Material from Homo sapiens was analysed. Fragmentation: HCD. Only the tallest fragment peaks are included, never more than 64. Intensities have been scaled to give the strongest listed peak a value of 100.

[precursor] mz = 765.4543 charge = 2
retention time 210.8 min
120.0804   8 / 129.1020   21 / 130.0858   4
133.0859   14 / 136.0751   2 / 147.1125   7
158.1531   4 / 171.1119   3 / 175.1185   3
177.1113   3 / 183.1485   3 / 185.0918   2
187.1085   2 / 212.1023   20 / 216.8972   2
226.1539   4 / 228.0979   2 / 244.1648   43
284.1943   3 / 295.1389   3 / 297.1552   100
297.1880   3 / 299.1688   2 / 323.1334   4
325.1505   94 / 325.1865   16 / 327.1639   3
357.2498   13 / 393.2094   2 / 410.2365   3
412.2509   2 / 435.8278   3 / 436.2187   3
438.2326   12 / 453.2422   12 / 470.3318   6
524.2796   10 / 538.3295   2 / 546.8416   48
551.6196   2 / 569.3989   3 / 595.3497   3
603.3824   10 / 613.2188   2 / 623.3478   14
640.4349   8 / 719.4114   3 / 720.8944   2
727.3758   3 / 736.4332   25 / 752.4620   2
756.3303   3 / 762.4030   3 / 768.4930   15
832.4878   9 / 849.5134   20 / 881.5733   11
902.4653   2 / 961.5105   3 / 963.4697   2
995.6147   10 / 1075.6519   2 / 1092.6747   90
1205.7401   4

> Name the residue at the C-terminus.
Lysine [K].

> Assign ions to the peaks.
129.1020 [y1-H2O], 130.0858 [y1-NH3], 147.1125 [y1], 171.1119 [int. AV], 212.1023 [int. PN], 226.1539 [y2-H2O], 244.1648 [y2], 284.1943 [int. AVL], 297.1552 [a4], 299.1688 [int. QAV], 325.1505 [b4], 325.1865 [int. LPN], 357.2498 [y3], 410.2365 [a5], 412.2509 [int. IQAV], 438.2326 [b5], 453.2422 [int. PNIQ], 470.3318 [y4], 524.2796 [int. PNIQA], 538.3295 [y10-NH3 2+], 546.8416 [y10 2+], 569.3989 [y5], 603.3824 [y11 2+], 623.3478 [int. PNIQAV], 640.4349 [y6], 762.4030 [b8], 768.4930 [y7], 881.5733 [y8], 961.5105 [b10], 995.6147 [y9], 1075.6519 [y10-NH3], 1092.6747 [y10], 1205.7401 [y11]

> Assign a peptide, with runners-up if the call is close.
[Gln->pyro-Glu]-QGGVLPNIQAVLLPK - confident, 99%

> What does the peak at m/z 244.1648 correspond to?
The peak at m/z 244.1648 is the ion y2, which here means the last 2 residues (PK), charge 1+.

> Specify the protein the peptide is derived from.
Histone H2A type 1-A (H2AC1, Q96QV6), residues 105 to 119 (not unique: other genes encoding it, 12).

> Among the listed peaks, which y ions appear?
y1, y2, y3, y4, y5, y6, y7, y8, y9, y10 and y11.

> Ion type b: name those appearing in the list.
b4, b5, b8 and b10.